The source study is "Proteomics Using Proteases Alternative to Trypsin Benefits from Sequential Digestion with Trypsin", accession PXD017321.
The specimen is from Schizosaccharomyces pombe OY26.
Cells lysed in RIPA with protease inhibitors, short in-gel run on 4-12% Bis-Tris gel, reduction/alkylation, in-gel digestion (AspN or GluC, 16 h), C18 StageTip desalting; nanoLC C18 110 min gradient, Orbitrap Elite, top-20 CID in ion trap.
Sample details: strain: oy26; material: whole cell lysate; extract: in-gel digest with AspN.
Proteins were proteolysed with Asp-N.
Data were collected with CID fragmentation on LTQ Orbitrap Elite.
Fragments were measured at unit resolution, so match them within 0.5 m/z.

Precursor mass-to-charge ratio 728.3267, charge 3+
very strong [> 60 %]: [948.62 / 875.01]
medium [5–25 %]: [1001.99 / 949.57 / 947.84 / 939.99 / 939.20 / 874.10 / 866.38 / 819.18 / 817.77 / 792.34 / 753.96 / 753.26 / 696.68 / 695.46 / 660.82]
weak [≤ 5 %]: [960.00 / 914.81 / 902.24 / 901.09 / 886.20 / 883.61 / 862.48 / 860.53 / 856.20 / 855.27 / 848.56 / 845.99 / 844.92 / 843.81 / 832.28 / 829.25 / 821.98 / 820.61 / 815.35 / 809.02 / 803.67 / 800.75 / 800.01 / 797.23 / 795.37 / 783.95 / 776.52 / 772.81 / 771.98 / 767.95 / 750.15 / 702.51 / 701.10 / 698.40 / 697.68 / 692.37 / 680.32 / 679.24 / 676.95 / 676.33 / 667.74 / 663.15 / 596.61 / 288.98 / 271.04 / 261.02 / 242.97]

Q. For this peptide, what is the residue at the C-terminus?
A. That is tyrosine (Y).

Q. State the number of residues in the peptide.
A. 17 residues.

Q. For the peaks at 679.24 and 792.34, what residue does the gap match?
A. The peaks are 113.10 apart, matching leucine or isoleucine (L/I) with residue mass 113.08.

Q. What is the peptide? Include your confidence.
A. (+26)-DM(ox)FNEIAEDKENFKTFY
ID confidence: 90%
Runners-up: n/a

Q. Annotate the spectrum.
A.
- y10²⁺, 660.82
- y11²⁺, 696.68
- y12²⁺, 753.26
- y13²⁺, 817.77
- y14²⁺, 874.10
- y15²⁺, 947.84
- b2, 288.98
- b5, 679.24
- b6, 792.34
- y15-H2O²⁺, 939.20
- b5 M+1, 680.32